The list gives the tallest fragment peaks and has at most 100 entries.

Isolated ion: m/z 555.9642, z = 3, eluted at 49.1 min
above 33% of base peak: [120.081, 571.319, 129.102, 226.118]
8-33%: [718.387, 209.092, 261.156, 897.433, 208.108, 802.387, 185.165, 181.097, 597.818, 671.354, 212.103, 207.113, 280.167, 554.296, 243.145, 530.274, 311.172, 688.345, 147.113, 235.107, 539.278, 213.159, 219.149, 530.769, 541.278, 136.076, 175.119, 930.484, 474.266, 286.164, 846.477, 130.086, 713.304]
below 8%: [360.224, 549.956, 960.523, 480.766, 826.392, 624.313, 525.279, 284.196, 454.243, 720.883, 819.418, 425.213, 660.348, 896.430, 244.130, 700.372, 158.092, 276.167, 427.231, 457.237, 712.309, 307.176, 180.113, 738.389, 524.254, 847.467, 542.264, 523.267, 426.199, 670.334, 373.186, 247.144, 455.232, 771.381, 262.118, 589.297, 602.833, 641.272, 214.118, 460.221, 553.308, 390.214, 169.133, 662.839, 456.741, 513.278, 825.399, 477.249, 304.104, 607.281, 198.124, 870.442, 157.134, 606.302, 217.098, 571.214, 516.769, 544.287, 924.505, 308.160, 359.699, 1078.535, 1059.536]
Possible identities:
#1 QPVFSFNKFPNVNK 0.99
Mods: none
Theoretical neutral mass: 1664.8675 Da
Explained intensity: 71%
Bond coverage: 13 of 13
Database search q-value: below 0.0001
Observed mass: 1664.871 Da
Marked peaks:
120.081  F immonium
571.319  y5
129.102  y1-H2O
226.118  b2
718.387  y6
209.092  b2-NH3
261.156  y2
208.108  b2-H2O
802.387  b7-H2O
597.818  y10++
671.354  y11++
212.103  int PN
207.113  int FS-CO
554.296  y9++
243.145  y2-H2O
311.172  int PNV
688.345  b6-H2O
147.113  y1
235.107  int FS
539.278  b9-H2O++
219.149  int VF-CO
541.278  b5-H2O
930.484  b8-H2O
474.266  y4
286.164  y5++
846.477  y7
130.086  y1-NH3
360.224  y3
549.956  precursor-H2O+++
960.523  y8
480.766  y8++
454.243  b4-H2O
720.883  y12++
425.213  int PNVN
244.130  y2-NH3
457.237  y4-NH3
307.176  b3-H2O
542.264  b5-NH3
247.144  int VF
455.232  b4-NH3
262.118  int FN
589.297  y10-NH3++
214.118  int NV
390.214  int FNK
662.839  y11-NH3++
513.278  y13+++
477.249  int SFNK
198.124  a2
217.098  int FS-H2O
308.160  b3-NH3
359.699  y6++
1078.535  b9-NH3

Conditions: This one is from Maribacter sp. MAR_2009_72. The study asks how particle-associated Maribacter strains degrade laminarin without a canonical polysaccharide utilization locus. Maribacter sp. MAR_2009_72 was grown on limiting casamino acids alone or with added laminarin, glucose or galactose, in triplicate cultures, and whole-cell proteomes were compared. Conditions of this sample: strain: MAR_2009_72 (DSM 29384); material: cells; medium: HaHa_100V with 0.3 g/L casamino acids; treatment: galactose; dose: 2 g/L; time: harvest at OD600 0.25. The proteins underwent trypsin digestion. Instrument: Q Exactive HF, HCD.